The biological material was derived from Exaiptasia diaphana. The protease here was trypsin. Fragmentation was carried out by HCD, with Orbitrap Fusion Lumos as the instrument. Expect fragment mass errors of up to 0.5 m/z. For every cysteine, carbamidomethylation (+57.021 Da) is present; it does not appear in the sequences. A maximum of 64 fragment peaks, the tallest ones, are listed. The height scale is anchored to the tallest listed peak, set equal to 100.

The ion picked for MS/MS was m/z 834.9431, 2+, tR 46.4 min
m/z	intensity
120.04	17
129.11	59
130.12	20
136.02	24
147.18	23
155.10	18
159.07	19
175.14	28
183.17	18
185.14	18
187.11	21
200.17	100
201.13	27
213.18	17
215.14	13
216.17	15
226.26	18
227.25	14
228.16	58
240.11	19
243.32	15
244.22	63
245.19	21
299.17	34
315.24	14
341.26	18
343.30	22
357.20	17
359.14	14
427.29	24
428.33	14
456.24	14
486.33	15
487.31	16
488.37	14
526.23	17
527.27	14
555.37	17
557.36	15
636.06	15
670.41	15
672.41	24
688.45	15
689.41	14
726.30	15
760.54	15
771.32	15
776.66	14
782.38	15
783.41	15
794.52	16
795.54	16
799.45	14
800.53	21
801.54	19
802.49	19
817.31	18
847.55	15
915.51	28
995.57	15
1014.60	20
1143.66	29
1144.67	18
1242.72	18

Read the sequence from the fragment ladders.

Neutral precursor mass: 1667.872 Da, from m/z 834.9431 at charge 2+.

y series read C-terminus first; origin at water plus a proton (19.018):
y1 147.18: +128.16 = K/Q
y2 244.22: +97.04 = P
y3 343.30: +99.08 = V
y4 456.24: +112.94 = L/I
y5 557.36: +101.12 = T
y(n) 800.53: +243.17 = a mass that would fit D + K/Q, or E + N, or G + W, or R + S
y(n) 915.51: +114.98 = D
y(n) 1014.60: +99.09 = V
y(n) 1143.66: +129.06 = E
y(n) 1242.72: +99.06 = V
How far from the last y ion to MH+? 426.16 = a gap, left open

b ions read from the N-terminal end; the starting point is a proton (1.007):
b2 228.16: +227.15 = a mass that would fit A + R, or K/Q + V, or L/I + N
b3 299.17: +71.01 = A
b4 427.29: +128.12 = K/Q
b5 526.23: +98.94 = V

Partial sequence: <gap 227.15>A(K/Q)VEVD<gap 243.17>TLVP(K/Q). Leu and Ile weigh the same, so both are written L.

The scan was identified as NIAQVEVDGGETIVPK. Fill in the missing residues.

- NI: calculated 227.127, observed 227.15
- GGE: calculated 243.086, observed 243.17
The whole peptide comes to 1667.873 Da, against 1667.872 measured.

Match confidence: 99%
What each peak is:
  147.18 y1
  244.22 y2
  343.30 y3
  456.24 y4
  557.36 y5
  800.53 y8
  915.51 y9
  1014.60 y10
  1143.66 y11
  1242.72 y12
  228.16 b2
  299.17 b3
  427.29 b4
  526.23 b5
  129.11 y1-H2O
  226.26 y2-H2O
  200.17 a2
  1144.67 y11 M+1